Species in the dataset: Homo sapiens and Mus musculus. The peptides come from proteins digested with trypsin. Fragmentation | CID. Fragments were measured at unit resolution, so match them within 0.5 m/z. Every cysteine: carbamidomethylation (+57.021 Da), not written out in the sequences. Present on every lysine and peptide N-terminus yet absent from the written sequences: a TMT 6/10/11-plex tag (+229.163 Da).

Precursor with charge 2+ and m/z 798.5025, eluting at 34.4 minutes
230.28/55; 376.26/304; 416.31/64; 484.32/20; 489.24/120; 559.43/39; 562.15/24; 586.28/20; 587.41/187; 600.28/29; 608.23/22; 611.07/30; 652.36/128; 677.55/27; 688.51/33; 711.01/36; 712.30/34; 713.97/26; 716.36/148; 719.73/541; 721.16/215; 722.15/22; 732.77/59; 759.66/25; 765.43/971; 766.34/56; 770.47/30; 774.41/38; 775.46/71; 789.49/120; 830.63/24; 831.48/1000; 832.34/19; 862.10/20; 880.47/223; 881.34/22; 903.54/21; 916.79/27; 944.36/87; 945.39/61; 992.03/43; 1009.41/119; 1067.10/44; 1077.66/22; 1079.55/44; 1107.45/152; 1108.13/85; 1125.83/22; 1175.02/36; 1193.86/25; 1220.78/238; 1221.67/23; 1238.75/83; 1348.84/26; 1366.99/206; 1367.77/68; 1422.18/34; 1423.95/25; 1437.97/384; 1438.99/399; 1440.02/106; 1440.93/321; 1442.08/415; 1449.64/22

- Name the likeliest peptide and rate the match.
  KEDLYLK, confident, 99%

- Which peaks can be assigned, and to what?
  831.48: b3 | 765.43: y4 | 376.26: y1 | 1220.78: b6 | 880.47: y5 | 587.41: b1 | 1107.45: b5 | 716.36: b2 | 652.36: y3 | 489.24: y2 | 789.49: parent-H2O++ | 1009.41: y6 | 944.36: b4 | 945.39: b4 M+1 | 766.34: y4 M+1 | 1079.55: a5 | 559.43: a1 | 688.51: a2 | 1221.67: b6 M+1 | 881.34: y5 M+1 | 832.34: b3 M+1

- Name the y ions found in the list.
  y1, y2, y3, y4, y5 and y6.

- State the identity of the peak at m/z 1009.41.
  You are looking at y6 at m/z 1009.41, which corresponds to the last 6 residues (EDLYLK), charge 1+.